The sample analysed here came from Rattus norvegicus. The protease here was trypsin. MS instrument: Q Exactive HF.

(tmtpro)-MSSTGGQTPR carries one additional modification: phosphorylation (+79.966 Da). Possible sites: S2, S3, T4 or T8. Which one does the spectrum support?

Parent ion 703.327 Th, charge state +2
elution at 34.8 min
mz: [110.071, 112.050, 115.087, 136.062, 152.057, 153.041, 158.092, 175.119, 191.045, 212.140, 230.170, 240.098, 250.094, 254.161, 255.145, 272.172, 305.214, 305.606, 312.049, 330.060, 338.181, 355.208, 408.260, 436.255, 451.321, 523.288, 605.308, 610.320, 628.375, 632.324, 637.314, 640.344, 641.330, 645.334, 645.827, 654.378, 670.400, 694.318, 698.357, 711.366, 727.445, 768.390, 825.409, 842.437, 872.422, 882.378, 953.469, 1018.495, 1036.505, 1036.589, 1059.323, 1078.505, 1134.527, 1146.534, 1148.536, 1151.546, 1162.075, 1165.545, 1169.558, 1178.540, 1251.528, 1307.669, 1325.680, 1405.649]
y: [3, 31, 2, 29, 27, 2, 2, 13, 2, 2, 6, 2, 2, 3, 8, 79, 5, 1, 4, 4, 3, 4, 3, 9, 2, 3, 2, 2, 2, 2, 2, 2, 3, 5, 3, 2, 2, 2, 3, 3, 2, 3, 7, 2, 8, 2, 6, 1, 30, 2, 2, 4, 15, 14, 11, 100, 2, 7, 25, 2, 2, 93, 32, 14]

Checked against b(4) at 711.366, b(6) at 825.409 and b(7) at 953.469: T8 fits, no fit for T4. Ion(s) b(4) at 711.366, b(6) at 825.409 and b(7) at 953.469: match for T8, no match for S3. b(4) at 711.366, b(6) at 825.409 and b(7) at 953.469 will fit T8 but will not fit S2. The peptide is (tmtpro)-MSSTGGQT(ph)PR, with the modification on T8.

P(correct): 0.99
Annotation:
y(1)	175.12
y(2)	272.17
b(1)	436.26
b(2)	523.29
b(3)	610.32
b(4)	711.37
b(5)	768.39
b(6)	825.41
b(7)	953.47
y(1)-NH3	158.09
y(2)-H2O	254.16
y(2)-NH3	255.15
y(3)-H3PO4	355.21
y(7)-H3PO4	698.36
y(9)-H3PO4	872.42
b(8)-H3PO4	1036.51
a(1)	408.26
p-H2O^2	694.32
p	1405.65
whole tag	305.21